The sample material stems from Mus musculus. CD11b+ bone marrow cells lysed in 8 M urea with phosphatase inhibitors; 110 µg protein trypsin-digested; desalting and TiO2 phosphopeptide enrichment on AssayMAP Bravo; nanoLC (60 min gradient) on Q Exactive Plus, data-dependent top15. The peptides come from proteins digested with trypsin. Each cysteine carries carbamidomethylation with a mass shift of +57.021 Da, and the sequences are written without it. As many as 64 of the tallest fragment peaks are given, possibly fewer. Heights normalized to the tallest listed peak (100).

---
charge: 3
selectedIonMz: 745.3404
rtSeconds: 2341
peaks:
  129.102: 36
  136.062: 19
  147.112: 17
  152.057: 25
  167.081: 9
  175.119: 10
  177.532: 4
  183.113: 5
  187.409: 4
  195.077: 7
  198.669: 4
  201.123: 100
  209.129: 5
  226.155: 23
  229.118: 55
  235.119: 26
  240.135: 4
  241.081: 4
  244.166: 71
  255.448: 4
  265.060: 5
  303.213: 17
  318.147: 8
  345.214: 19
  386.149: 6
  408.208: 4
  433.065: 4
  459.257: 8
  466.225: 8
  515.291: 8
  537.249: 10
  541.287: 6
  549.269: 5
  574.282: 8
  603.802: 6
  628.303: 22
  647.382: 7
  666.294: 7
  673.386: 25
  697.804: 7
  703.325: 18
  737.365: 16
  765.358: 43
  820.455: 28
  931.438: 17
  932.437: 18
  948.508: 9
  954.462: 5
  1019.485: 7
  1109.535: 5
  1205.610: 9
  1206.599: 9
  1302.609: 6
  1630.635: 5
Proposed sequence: VEEGGRHPS(ph)PCQFTINTPK - 99%
Modifications: phosphorylation on S9
Elemental formula: C92H145N28O33PS
Error: +0.3 ppm
Matched intensity: 70%
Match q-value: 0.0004
Precursor neutral mass: 2232.999 Da
Residues whose order the peaks leave open: V1-E2, E3-R6, P8-S9, P10-C11, T14-I15
Fragment assignments: a(2) = 201.123 | y(2) = 244.166 | b(2) = 229.118 | b(7) = 765.358 | y(1)-H2O = 129.102 | y(7) = 820.455 | int. HP = 235.119 | y(6) = 673.386 | y(2)-H2O = 226.155 | b(6) = 628.303 | y(3) = 345.214 | b(9)-H3PO4 iso1 = 932.437 | b(9)-H3PO4 = 931.438 | y(1) = 147.112 | a(7) = 737.365 | y(10) = 1205.610 | y(8) = 948.508 | b(9)-H3PO4(2+) = 466.225 | y(4) = 459.257 | int. PCQ = 386.149 | y(17)-H3PO4(2+) = 954.462 | int. PS(ph) = 265.060 | int. GGRH = 408.208